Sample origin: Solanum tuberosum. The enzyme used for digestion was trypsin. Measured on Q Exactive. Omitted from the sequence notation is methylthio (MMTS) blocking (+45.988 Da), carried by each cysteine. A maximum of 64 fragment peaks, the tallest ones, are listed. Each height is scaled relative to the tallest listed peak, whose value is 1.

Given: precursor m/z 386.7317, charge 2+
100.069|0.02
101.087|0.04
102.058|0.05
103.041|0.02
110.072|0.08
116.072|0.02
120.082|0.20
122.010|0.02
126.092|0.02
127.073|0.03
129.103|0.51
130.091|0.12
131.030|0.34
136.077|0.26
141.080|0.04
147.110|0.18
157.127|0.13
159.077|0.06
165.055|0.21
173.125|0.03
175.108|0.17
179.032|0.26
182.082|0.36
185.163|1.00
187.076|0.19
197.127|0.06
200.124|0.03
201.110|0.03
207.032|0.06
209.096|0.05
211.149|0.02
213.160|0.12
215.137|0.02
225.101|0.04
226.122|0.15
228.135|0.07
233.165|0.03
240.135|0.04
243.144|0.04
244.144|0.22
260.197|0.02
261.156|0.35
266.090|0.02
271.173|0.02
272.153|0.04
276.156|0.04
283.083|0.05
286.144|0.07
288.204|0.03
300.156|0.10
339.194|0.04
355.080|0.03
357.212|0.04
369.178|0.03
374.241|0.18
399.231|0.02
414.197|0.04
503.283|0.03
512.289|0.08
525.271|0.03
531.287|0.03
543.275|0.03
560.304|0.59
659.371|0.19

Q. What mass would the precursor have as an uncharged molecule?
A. From (m/z − 1.00728) × 2 we get 771.449 Da.

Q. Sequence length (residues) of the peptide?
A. It contains 7 residues.

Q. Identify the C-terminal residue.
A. K, lysine.

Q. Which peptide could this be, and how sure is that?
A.
- LVGELNK | almost certain, 99%

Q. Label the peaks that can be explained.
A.
185.16 → a2+
560.30 → y5+
129.10 → y1-H2O+
261.16 → y2+
659.37 → y6+
374.24 → y3+
147.11 → y1+
213.16 → b2+
300.16 → internal GEL
357.21 → y3-NH3+
243.14 → y4-H2O++
414.20 → internal GELN
543.28 → y5-NH3+
503.28 → y4+

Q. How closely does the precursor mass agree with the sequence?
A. The computed m/z is 386.7318; the error is therefore -0.3 ppm.